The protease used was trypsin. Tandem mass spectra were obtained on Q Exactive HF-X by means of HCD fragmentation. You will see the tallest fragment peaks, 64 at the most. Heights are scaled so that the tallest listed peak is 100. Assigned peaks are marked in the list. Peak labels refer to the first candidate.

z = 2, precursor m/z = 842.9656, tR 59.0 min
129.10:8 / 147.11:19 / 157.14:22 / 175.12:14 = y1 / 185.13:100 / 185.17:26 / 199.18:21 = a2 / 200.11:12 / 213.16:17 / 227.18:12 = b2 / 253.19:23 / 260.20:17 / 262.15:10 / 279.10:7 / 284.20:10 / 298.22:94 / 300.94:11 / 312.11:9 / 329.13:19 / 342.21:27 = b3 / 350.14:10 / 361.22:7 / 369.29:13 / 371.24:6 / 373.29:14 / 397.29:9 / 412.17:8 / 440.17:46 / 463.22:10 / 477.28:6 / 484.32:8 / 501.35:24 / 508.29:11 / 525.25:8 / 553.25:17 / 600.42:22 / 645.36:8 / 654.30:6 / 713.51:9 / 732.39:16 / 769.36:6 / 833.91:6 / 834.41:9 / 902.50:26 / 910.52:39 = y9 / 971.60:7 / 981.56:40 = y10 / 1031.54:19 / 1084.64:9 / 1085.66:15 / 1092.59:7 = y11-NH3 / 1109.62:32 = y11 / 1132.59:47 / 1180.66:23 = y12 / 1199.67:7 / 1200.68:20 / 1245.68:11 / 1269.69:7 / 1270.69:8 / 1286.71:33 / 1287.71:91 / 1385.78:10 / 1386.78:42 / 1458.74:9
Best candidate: LLDYAQAGD[Dehydrated]NIGALLR [unlikely]